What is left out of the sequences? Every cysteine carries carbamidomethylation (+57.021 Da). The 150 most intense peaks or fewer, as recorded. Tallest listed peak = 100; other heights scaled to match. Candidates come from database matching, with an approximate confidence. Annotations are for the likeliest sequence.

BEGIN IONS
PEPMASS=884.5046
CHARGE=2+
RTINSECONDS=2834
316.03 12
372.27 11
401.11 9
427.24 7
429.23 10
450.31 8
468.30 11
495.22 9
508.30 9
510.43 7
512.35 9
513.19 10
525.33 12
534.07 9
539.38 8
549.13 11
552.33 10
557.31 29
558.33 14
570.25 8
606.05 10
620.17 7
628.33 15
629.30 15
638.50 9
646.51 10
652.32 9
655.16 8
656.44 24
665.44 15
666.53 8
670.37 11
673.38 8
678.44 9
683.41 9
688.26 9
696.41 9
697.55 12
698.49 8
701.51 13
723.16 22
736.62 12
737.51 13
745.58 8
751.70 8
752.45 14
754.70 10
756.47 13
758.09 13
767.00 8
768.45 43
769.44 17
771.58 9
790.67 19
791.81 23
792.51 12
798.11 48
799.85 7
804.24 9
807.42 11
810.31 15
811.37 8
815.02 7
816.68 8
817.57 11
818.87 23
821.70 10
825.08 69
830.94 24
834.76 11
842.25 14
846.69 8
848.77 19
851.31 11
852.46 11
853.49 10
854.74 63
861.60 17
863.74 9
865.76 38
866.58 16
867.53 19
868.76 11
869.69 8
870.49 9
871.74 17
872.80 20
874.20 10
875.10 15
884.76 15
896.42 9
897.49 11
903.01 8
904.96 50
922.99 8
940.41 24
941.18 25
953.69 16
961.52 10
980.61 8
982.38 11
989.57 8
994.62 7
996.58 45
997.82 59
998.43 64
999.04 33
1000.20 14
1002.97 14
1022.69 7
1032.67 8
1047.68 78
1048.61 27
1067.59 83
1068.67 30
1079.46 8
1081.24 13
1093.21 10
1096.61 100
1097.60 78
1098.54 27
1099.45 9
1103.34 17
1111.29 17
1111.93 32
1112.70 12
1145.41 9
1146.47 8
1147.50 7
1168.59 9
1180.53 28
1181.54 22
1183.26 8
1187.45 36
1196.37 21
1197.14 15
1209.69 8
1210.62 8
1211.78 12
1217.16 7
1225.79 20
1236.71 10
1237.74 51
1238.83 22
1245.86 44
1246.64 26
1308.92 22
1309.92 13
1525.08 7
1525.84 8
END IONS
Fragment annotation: 372.27 (y3); 558.33 (y4); 768.45 (y6); 897.49 (y7); 996.58 (y8); 1067.59 (y9); 1237.74 (y11); 655.16 (y12^2); 1210.62 (b13); 513.19 (b6-18); 570.25 (b7-18); 673.38 (a8); 769.44 (y6 iso1); 1068.67 (y9 iso1); 1238.83 (y11 iso1)
Best match: STTGLAGIAVEPLWKPK
Estimated confidence: 0.99
Lower-ranked matches: nothing close
Mods: none
Calculated mass: 1766.9931 Da
Explained intensity: 14%
Backbone bonds with an ion: 8 of 16
From protein: Uncharacterized protein (Tb10.70.3150, Q38BI7)
Protein positions: 33-49
Neutral mass: 1766.995 Da

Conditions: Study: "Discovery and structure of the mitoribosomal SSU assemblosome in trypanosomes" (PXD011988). Organism: Trypanosoma brucei brucei TREU927. Recorded for this sample: strain: TREU927; material: affinity-purified mitoribosomal small subunit assembly intermediate. Protein cleavage by trypsin. The mass spectrometer used for acquisition was LTQ Orbitrap Elite. Fragment m/z values are accurate only to about 0.5.